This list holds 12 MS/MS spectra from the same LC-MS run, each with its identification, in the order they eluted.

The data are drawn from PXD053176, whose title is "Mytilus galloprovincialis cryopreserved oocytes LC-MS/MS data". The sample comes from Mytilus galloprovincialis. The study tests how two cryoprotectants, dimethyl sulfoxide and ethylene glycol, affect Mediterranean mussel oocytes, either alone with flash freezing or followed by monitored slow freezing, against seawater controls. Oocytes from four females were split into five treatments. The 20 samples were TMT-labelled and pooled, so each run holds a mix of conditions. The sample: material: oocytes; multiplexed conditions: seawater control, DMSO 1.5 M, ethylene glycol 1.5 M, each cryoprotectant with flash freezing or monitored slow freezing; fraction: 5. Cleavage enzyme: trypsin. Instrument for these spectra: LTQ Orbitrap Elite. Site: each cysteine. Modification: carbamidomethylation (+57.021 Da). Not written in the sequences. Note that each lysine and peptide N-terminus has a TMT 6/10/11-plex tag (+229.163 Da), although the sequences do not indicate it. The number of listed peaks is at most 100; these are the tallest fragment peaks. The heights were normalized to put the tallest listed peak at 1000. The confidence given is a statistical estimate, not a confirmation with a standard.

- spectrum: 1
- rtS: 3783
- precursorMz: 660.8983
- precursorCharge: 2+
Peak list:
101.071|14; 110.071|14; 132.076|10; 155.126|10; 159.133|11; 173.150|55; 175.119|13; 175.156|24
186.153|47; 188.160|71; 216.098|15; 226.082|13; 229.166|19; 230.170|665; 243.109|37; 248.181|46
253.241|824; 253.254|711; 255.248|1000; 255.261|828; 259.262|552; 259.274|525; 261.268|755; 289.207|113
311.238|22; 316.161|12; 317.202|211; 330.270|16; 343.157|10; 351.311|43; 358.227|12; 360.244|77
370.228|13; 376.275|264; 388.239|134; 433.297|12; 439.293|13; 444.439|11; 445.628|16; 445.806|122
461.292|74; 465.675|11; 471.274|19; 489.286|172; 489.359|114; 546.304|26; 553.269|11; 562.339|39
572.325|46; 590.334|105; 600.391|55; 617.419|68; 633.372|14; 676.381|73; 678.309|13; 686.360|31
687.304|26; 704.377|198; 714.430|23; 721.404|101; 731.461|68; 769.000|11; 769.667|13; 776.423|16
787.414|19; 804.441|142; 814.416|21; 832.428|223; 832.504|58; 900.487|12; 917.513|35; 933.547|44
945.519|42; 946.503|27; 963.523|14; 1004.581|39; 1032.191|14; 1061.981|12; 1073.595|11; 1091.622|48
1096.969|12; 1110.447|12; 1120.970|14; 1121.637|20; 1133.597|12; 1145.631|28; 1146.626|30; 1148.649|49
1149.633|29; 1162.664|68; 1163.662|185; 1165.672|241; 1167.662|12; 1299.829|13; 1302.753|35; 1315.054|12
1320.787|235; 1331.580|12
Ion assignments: 101.07: immonium Q, 230.17: tag ion, 289.21: a1, 317.20: b1, 360.24: a2, 370.23: b2-H2O, 376.28: y1, 388.24: b2, 461.29: a3, 471.27: b3-H2O, 489.29: b3, 489.36: y2, 562.34: a4, 572.33: b4-H2O, 590.33: b4, 600.39: y3-NH3, 617.42: y3, 676.38: a5, 686.36: b5-H2O, 704.38: b5, 714.43: y4-NH3, 731.46: y4, 804.44: a6, 832.43: b6, 832.50: y5, 933.55: y6, 945.52: b7, 1320.79: precursor
Candidates:
#1 SATTNQIK	99%
Calculated monoisotopic mass: 1319.7815 Da
Source protein: DnaJ homolog subfamily B member 11 (MGAL_10B002755, A0A8B6DP55)
Position in protein: 37-44
Taxon: Mytilus galloprovincialis

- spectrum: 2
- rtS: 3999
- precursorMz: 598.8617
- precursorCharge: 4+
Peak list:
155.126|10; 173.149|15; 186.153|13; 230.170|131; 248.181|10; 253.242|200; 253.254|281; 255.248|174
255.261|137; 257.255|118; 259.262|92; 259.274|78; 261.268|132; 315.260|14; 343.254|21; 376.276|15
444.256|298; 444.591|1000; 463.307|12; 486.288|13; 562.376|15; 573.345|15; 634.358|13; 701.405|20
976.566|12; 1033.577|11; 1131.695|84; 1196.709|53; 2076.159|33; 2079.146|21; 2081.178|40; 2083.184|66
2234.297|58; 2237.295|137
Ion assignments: 230.17: tag ion, 315.26: a1, 343.25: b1, 376.28: y1, 573.35: b3, 634.36: y3, 701.41: b4, 1196.71: precursor++
Candidates:
#1 LTEQNTQKKEEK	90%
Calculated monoisotopic mass: 2391.4145 Da
Source protein: Plasminogen activator inhibitor 1 RNA-binding protein (MGAL_10B089879, A0A8B6ER32)
Position in protein: 66-77
Taxon: Mytilus galloprovincialis

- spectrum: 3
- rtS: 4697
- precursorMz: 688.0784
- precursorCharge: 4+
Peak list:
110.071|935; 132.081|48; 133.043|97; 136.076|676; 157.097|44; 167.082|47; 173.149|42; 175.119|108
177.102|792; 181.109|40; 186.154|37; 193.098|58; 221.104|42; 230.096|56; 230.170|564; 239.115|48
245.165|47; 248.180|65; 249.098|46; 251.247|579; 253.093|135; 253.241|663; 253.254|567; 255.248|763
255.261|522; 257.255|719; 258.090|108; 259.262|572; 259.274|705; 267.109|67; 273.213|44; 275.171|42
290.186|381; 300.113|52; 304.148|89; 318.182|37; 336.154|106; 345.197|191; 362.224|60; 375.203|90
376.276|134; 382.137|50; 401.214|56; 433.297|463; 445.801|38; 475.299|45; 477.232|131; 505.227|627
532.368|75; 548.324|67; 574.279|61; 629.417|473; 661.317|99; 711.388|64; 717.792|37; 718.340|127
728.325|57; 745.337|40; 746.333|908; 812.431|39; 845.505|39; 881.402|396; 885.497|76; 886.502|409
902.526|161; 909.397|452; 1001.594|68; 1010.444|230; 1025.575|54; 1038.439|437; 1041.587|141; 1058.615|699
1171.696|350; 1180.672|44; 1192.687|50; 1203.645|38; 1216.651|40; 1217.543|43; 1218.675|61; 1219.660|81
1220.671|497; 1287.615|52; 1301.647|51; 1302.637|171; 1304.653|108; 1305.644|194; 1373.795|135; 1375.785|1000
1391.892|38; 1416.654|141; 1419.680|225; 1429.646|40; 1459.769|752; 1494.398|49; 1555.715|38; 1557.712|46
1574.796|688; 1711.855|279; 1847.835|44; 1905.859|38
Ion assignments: 110.07: immonium H, 133.04: immonium C(cam), 136.08: immonium Y, 230.17: tag ion, 345.20: b1, 376.28: y1, 382.14: int EHD, 433.30: y2, 477.23: a2, 505.23: b2, 532.37: y3, 629.42: y4, 717.79: b11++, 718.34: a5, 728.33: b5-H2O, 746.33: b5, 881.40: a6, 886.50: y6, 909.40: b6, 1010.44: a7, 1025.58: y7-NH3, 1038.44: b7, 1459.77: y11, 1574.80: y12, 1711.86: y13
Candidates:
#1 DCPSGYEHDGSLCRPCPVGK	99%
Calculated monoisotopic mass: 2748.2824 Da
Source protein: Uncharacterized protein (MGAL_10B058600, A0A8B6F3H4)
Position in protein: 1586-1605
Taxon: Mytilus galloprovincialis

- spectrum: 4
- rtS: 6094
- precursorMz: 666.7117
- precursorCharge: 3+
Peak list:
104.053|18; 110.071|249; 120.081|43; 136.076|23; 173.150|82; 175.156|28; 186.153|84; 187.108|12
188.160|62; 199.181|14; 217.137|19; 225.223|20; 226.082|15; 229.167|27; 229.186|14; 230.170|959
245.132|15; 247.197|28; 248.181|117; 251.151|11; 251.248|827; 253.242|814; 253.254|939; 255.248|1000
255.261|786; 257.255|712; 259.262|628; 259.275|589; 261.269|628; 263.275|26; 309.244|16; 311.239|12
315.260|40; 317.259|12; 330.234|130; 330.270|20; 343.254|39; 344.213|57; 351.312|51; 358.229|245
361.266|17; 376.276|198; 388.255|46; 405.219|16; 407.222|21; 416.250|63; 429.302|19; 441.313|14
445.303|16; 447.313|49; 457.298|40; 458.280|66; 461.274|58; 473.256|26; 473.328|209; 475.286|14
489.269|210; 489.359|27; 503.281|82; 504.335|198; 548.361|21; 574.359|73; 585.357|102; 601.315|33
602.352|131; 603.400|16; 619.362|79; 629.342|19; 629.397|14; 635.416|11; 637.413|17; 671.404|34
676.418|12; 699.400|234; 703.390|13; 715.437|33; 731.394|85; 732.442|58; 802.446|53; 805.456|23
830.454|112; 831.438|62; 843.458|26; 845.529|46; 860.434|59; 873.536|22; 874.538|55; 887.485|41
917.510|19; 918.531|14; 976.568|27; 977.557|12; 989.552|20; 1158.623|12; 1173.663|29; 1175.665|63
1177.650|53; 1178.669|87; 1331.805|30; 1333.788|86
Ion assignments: 104.05: immonium M, 110.07: immonium H, 230.17: tag ion, 344.21: b1, 376.28: y1, 429.30: a2, 447.31: y2, 457.30: b2, 548.36: y3, 585.36: b3, 671.40: a4, 676.42: y4, 699.40: b4, 805.46: y5, 1175.67: b8-H2O
Candidates:
#1 NLQNMHLIEQTAK	90%
Calculated monoisotopic mass: 1997.1134 Da
Source protein: Small ribosomal subunit protein uS2m (MGAL_10B036326, A0A8B6HTW9)
Position in protein: 160-172
Taxon: Mytilus galloprovincialis

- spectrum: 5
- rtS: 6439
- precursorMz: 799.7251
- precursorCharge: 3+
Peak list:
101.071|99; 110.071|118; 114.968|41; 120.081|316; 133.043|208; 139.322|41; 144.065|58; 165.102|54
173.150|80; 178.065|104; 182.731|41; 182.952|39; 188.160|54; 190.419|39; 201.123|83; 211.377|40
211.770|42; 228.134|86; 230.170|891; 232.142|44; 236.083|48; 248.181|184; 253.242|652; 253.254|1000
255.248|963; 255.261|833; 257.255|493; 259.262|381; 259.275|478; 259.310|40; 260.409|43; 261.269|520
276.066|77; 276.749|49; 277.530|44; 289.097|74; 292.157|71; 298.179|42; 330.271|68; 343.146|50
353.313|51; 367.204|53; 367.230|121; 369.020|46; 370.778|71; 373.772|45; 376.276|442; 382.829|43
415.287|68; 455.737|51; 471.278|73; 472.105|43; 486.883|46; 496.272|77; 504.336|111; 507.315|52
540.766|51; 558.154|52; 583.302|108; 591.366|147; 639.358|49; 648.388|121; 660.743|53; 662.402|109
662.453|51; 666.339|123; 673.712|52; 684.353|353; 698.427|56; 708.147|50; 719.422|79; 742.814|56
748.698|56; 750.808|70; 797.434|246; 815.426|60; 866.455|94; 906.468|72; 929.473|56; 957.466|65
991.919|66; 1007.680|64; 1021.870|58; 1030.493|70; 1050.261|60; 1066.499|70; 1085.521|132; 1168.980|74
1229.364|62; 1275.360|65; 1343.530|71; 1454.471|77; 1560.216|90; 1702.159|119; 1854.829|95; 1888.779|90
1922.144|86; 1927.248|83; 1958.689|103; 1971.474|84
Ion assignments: 101.07: immonium Q, 110.07: immonium H, 120.08: immonium F, 133.04: immonium C(cam), 230.17: tag ion, 292.16: b3++, 367.23: b1, 376.28: y1, 496.27: b2, 504.34: y2, 583.30: b3, 591.37: y3, 662.40: y4, 666.34: b9++, 684.35: b4, 797.43: b5, 906.47: y6, 929.47: a6, 957.47: b6, 1066.50: y7, 1085.52: b7
Candidates:
#1 HESTICQVFCDEASQK	99%
Calculated monoisotopic mass: 2396.1506 Da
Source protein: Very long-chain specific acyl-CoA dehydrogenase, mitochondrial (MGAL_10B037094, A0A8B6BWA9)
Position in protein: 434-449
Taxon: Mytilus galloprovincialis

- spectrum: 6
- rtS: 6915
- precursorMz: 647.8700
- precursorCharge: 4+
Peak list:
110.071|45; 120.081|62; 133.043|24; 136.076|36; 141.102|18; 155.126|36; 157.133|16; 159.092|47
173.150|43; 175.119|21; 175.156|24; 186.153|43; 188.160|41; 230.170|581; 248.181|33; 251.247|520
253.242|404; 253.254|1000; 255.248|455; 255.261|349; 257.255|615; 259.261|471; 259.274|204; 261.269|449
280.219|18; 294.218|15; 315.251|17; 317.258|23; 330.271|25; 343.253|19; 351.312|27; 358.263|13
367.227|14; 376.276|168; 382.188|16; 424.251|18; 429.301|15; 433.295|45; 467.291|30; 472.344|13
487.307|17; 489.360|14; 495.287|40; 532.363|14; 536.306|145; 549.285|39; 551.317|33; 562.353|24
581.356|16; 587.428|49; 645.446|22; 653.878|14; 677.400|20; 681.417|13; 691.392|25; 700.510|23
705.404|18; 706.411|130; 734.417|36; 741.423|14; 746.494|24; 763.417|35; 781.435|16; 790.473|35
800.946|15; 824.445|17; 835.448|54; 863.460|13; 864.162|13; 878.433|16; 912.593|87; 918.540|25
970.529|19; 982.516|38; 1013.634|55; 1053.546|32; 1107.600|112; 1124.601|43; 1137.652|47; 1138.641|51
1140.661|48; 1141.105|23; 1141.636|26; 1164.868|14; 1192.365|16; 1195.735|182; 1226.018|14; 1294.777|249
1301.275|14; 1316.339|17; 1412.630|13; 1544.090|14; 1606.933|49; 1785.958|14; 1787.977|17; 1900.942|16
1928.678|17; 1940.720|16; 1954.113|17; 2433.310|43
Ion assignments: 120.08: immonium F, 133.04: immonium C(cam), 230.17: tag ion, 294.22: b1++, 358.26: y1-H2O, 376.28: y1, 536.31: y2, 587.43: b1, 706.41: y4, 741.42: y9++, 835.45: y5, 863.46: y11++, 970.53: b11++, 982.52: y6, 1053.55: y7, 1107.60: b5, 1124.60: y8, 1606.93: b8
Candidates:
#1 KFEEDKAAFEGLCK	90%
Calculated monoisotopic mass: 2587.4491 Da
Likely interfering peptide: FGDTLVGK (2+), giving 433.30: y2, 532.36: y3, 549.29: b3, 645.45: y4, 746.49: y5, 763.42: b5, 918.54: y7

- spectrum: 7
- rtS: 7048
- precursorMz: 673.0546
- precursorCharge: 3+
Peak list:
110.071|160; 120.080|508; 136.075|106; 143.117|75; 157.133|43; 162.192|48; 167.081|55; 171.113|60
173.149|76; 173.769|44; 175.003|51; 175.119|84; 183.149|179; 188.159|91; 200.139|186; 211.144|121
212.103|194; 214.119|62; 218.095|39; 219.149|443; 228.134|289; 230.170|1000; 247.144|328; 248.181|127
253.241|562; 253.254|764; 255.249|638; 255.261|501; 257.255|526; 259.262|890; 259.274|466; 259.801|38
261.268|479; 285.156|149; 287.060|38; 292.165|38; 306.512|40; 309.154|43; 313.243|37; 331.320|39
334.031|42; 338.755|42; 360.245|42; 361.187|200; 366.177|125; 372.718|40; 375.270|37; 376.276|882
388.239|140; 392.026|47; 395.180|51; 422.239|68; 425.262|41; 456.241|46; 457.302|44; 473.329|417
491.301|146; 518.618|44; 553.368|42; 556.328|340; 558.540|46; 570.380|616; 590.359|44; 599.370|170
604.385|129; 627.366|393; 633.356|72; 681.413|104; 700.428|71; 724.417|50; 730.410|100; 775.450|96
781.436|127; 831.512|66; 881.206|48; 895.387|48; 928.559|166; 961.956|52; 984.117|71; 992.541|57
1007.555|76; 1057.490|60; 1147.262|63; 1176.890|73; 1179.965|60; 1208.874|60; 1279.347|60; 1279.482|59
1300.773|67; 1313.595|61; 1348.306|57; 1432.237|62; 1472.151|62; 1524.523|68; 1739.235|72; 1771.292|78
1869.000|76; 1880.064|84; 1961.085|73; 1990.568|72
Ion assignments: 230.17: tag ion, 360.25: a2, 376.28: y1, 388.24: b2, 491.30: y2, 556.33: b4, 599.37: a5, 604.39: y3, 627.37: b5, 724.42: b6, 781.44: b7, 831.51: y5, 928.56: y6, 992.54: b9
Candidates:
#1 GTPAAPGPNPPNLLDK	99%
Calculated monoisotopic mass: 2016.1410 Da
Source protein: Neutral ceramidase (MGAL_10B062732, A0A8B6BSA5)
Position in protein: 559-574
Taxon: Mytilus galloprovincialis

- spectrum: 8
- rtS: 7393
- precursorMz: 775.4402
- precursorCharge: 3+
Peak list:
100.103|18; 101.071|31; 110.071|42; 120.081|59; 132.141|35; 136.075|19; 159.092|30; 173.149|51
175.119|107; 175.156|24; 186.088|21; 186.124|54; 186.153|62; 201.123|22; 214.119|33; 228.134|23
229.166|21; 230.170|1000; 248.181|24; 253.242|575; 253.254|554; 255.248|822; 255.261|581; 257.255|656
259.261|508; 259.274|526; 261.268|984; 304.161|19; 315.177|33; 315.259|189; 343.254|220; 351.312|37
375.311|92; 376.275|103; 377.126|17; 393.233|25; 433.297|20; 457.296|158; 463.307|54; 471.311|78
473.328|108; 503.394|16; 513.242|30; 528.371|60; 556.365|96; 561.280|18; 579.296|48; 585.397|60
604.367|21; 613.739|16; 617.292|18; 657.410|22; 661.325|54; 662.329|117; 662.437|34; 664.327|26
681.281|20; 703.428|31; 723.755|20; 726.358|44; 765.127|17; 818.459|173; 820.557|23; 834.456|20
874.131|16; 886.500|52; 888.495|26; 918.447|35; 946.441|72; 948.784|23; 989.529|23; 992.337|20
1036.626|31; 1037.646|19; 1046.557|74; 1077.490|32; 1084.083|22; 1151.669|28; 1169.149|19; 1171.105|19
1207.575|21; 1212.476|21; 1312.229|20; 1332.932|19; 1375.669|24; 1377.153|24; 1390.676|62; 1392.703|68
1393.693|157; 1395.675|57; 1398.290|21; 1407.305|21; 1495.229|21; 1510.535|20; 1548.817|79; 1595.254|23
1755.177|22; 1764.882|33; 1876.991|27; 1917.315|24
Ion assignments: 101.07: immonium Q, 120.08: immonium F, 230.17: tag ion, 315.26: a1, 343.25: b1, 376.28: y1, 457.30: b2, 463.31: y2, 528.37: a3, 556.37: b3, 703.43: b4, 818.46: b5, 820.56: y3, 1036.63: y5
Candidates:
#1 LNVFDIDQNSEKSK	90%
Calculated monoisotopic mass: 2323.2992 Da
Source protein: ZP domain-containing protein (MGAL_10B052630, A0A8B6FDI6)
Position in protein: 516-529
Taxon: Mytilus galloprovincialis

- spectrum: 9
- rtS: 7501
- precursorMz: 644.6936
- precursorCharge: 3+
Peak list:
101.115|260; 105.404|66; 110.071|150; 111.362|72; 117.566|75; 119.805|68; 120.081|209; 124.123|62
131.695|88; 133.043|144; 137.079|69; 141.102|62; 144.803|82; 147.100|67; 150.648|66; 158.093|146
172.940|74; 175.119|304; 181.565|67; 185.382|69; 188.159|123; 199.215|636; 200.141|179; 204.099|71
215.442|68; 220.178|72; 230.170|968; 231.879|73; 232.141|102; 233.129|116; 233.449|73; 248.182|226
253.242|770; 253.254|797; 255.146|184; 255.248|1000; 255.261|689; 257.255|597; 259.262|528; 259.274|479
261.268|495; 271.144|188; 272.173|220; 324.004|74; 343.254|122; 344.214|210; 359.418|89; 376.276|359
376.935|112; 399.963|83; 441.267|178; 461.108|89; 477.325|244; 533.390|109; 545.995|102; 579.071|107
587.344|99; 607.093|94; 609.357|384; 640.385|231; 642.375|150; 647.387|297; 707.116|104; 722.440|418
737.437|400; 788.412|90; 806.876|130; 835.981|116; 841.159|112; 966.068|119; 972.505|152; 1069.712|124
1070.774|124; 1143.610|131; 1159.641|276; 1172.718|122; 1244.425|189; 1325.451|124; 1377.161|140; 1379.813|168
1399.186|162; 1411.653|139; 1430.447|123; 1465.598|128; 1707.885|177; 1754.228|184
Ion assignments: 133.04: immonium C(cam), 230.17: tag ion, 344.21: b1, 376.28: y1, 441.27: b2, 477.33: y2, 609.36: b4, 640.39: y3, 722.44: b5, 737.44: y4
Candidates:
#1 NPPALCAELPYTK	90%
Calculated monoisotopic mass: 1931.0592 Da
Source protein: DUF4773 domain-containing protein (MGAL_10B080228, A0A8B6C8C8)
Position in protein: 125-137
Taxon: Mytilus galloprovincialis

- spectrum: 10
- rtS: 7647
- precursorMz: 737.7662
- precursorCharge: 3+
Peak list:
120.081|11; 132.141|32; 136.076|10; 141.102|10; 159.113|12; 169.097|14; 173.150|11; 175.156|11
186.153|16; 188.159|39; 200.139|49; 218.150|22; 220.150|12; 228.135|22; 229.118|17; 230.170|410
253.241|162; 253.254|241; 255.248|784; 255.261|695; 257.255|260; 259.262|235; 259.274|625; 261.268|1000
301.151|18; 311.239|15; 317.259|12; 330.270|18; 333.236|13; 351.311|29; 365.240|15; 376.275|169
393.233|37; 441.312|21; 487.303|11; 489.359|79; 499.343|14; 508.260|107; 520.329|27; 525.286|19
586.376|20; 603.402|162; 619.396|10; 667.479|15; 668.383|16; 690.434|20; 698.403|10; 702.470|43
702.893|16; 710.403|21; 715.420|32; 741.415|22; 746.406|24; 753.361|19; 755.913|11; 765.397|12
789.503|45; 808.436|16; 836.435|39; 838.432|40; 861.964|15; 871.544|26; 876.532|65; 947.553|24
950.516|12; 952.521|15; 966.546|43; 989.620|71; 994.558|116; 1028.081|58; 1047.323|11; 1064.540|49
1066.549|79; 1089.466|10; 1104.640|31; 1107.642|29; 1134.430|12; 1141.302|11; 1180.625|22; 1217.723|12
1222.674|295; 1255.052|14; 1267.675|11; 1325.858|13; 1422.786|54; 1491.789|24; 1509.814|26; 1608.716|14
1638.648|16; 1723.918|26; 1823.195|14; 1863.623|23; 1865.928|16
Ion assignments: 136.08: immonium Y, 230.17: tag ion, 301.15: int SVN, 365.24: a1, 376.28: y1, 393.23: b1, 489.36: y2, 508.26: b2, 586.38: y3-NH3, 603.40: y3, 668.38: b7++, 702.47: y4, 702.89: b8-H2O++, 715.42: int DKEI, 746.41: b9-H2O++, 789.50: y5, 861.96: b11++, 876.53: y6, 989.62: y7, 994.56: b4, 1104.64: y8, 1107.64: b5, 1217.72: y9, 1222.67: b6, 1422.79: b8, 1509.81: b9
Candidates:
#1 YDKEIDLSSVNLK	99%
Calculated monoisotopic mass: 2210.2767 Da
Source protein: Mesencephalic astrocyte-derived neurotrophic factor homolog (MGAL_10B080209, A0A8B6DAP3)
Position in protein: 119-131
Taxon: Mytilus galloprovincialis

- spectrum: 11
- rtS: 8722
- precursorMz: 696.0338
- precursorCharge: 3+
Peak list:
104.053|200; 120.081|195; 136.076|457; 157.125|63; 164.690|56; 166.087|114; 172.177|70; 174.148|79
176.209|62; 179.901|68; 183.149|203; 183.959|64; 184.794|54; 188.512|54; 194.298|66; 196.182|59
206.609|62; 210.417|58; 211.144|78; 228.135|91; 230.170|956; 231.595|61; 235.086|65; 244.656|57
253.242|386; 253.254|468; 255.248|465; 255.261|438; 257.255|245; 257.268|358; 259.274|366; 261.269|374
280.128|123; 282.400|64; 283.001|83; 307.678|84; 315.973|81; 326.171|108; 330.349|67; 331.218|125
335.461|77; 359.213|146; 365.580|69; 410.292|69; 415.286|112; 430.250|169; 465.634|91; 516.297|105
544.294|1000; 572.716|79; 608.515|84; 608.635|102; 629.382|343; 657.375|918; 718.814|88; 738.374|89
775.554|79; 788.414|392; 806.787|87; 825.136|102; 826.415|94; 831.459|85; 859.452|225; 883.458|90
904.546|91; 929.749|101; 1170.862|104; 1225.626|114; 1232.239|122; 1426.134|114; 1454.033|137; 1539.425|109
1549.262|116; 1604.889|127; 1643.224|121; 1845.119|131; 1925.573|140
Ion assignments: 104.05: immonium M, 120.08: immonium F, 136.08: immonium Y, 166.09: y1, 230.17: tag ion, 280.13: y2, 331.22: a1, 359.21: b1, 430.25: b2, 516.30: a3, 544.29: b3, 629.38: a4, 657.38: b4, 788.41: b5, 831.46: a6, 859.45: b6, 904.55: y6
Candidates:
#1 EANLMAYCGKPINF	99%
Calculated monoisotopic mass: 2085.0793 Da
Source protein: Dihydrolipoyl dehydrogenase (MGAL_10B044191, A0A8B6DQH5)
Position in protein: 491-504
Taxon: Mytilus galloprovincialis

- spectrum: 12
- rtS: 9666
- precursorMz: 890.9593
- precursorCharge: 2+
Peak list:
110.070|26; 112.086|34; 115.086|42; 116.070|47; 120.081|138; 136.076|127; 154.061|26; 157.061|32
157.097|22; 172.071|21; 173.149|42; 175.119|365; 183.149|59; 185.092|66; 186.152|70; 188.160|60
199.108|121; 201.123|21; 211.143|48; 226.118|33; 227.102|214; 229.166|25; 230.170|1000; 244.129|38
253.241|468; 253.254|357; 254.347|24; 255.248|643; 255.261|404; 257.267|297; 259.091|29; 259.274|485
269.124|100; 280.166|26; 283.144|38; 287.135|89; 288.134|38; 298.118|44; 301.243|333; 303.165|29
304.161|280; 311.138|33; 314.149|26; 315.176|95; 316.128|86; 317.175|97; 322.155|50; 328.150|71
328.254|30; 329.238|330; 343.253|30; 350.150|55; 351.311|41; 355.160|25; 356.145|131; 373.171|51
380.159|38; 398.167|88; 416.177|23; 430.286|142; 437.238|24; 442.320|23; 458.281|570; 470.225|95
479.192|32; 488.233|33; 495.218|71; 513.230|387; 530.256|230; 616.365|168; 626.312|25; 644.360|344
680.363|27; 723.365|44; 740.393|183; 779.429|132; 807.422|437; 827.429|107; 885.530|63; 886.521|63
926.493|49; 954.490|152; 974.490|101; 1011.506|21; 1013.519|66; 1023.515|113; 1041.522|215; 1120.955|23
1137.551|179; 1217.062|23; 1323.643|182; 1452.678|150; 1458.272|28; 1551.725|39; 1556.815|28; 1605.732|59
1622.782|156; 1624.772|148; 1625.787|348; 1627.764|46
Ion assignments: 112.09: immonium R-NH3, 120.08: immonium F, 136.08: immonium Y, 157.10: int SP-CO, 175.12: y1, 183.15: int PL-CO, 185.09: int SP, 199.11: int PE-CO, 211.14: int PL, 227.10: int PE, 230.17: tag ion, 259.09: int EE, 283.14: int YF-CO, 287.14: y2-NH3, 288.13: int EW-CO, 298.12: int EW-H2O, 301.24: a1, 304.16: y2, 311.14: int YF, 316.13: int EW, 322.16: int WY-CO, 329.24: b1, 350.15: int WY, 356.15: int PEE, 380.16: int YFS-H2O, 398.17: int YFS, 416.18: y3-NH3, 430.29: a2, 437.24: int PLPE, 458.28: b2, 479.19: int EWY, 513.23: y4-NH3, 530.26: y4, 616.37: a3, 626.31: y5-NH3, 644.36: b3, 723.37: y6-NH3, 740.39: y6, 779.43: a4, 807.42: b4, 827.43: y7, 926.49: a5, 954.49: b5, 974.49: y8, 1023.52: b6-H2O, 1041.52: b6, 1137.55: y9, 1323.64: y10, 1452.68: y11
Candidates:
#1 VEWYFSPLPEER	99%
Calculated monoisotopic mass: 1779.9035 Da
Source protein: 3-hydroxyisobutyryl-CoA hydrolase, mitochondrial (MGAL_10B003007, A0A8B6DLS0)
Position in protein: 375-386
Taxon: Mytilus galloprovincialis